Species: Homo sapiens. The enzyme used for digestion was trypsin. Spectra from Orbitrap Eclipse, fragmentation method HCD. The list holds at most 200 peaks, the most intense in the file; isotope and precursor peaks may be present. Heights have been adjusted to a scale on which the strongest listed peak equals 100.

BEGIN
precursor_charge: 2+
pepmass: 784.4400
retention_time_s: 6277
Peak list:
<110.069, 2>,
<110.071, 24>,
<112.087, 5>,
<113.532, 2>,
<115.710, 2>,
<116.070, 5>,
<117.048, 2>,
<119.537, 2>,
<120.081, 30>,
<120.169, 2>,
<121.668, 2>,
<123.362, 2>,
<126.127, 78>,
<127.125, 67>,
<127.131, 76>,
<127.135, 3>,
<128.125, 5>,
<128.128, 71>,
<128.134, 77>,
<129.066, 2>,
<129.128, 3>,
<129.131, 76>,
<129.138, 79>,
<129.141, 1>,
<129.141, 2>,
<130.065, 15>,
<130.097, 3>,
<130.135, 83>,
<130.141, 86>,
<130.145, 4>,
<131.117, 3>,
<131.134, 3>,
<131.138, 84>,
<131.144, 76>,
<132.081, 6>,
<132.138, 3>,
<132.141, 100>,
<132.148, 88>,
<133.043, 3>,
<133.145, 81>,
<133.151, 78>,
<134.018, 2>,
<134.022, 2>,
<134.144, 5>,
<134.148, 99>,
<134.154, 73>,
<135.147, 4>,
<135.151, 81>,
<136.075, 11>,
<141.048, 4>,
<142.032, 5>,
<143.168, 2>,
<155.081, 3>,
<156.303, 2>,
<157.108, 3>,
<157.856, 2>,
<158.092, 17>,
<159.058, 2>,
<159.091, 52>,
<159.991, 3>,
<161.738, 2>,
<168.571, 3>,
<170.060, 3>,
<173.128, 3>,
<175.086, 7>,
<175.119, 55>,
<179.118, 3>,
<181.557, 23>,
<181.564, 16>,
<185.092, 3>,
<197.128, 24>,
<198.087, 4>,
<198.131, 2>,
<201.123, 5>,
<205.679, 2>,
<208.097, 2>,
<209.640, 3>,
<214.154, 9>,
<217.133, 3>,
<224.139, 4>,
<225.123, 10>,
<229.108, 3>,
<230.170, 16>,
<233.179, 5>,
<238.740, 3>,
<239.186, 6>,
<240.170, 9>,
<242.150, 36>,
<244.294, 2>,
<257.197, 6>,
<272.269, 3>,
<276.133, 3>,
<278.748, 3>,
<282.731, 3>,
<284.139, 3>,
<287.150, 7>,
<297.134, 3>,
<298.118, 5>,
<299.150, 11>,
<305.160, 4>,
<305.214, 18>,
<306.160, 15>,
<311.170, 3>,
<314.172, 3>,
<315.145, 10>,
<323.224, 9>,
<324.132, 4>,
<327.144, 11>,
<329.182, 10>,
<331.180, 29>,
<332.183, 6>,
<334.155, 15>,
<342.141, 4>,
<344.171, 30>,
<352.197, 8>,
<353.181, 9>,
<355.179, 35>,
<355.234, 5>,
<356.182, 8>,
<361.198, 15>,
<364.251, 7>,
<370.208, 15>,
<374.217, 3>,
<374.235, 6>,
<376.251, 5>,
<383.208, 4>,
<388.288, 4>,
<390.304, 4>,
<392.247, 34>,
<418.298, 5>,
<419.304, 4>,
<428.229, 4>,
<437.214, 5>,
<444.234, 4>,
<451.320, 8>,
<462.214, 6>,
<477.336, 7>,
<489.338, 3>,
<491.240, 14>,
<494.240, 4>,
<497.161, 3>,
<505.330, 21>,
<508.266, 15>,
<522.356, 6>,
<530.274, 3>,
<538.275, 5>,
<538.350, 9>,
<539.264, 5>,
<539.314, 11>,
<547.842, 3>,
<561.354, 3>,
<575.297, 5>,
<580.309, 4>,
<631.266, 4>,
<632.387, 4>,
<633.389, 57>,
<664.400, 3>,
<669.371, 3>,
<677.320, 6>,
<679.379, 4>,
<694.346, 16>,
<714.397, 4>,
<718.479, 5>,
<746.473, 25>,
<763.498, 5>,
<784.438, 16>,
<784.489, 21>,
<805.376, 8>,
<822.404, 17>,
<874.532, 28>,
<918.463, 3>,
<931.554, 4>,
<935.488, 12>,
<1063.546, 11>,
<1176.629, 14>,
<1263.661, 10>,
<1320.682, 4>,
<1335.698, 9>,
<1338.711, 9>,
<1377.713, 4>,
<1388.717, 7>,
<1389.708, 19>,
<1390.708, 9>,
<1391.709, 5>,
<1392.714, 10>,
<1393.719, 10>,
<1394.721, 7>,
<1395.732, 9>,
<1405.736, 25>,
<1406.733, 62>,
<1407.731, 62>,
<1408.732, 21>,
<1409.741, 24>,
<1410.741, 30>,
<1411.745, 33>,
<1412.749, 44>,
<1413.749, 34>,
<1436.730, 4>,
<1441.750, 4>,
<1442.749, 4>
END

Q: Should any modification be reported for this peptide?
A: Yes, the peptide carries a TMTpro tag on the N-terminus.

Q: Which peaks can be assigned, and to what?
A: 175.12 [y1], 361.20 [y2], 508.27 [y3], 694.35 [y4], 822.40 [y5], 935.49 [y6], 1063.55 [y7], 1176.63 [y8], 392.25 [b1], 505.33 [b2], 633.39 [b3], 746.47 [b4], 874.53 [b5], 157.11 [y1-H2O], 158.09 [y1-NH3], 344.17 [y2-NH3], 491.24 [y3-NH3], 677.32 [y4-NH3], 805.38 [y5-NH3], 918.46 [y6-NH3], 580.31 [y8-NH3(2+)], 364.25 [a1], 477.34 [a2], 718.48 [a4], 784.44 [precursor(2+)], 355.23 [internal IQI], 370.21 [internal QIQ], 428.23 [internal IQW], 462.21 [internal QWF], 575.30 [internal IQWF], 112.09 [Imm-R-NH3], 120.08 [Imm-F], 159.09 [Imm-W], 305.21 [tag ion], 126.13 [tag reporter], 127.13 [tag reporter], 127.13 [tag reporter], 127.14 [tag reporter], 128.13 [tag reporter], 128.13 [tag reporter], 128.13 [tag reporter], 129.13 [tag reporter], 129.13 [tag reporter], 129.14 [tag reporter], 129.14 [tag reporter], 129.14 [tag reporter], 130.14 [tag reporter], 130.14 [tag reporter], 130.15 [tag reporter], 131.13 [tag reporter], 131.14 [tag reporter], 131.14 [tag reporter], 132.14 [tag reporter], 132.14 [tag reporter], 132.15 [tag reporter], 133.15 [tag reporter], 133.15 [tag reporter], 134.14 [tag reporter], 134.15 [tag reporter], 134.15 [tag reporter], 135.15 [tag reporter], 135.15 [tag reporter]

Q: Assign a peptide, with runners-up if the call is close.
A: (tmtpro)-SIQIQWFWR 0.99

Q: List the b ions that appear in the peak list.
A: b1, b2, b3, b4 and b5.

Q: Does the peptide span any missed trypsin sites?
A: None were missed.

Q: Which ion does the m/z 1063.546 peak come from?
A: The ion at m/z 1063.546 is y7, corresponding to the last 7 residues (QIQWFWR), charge 1+.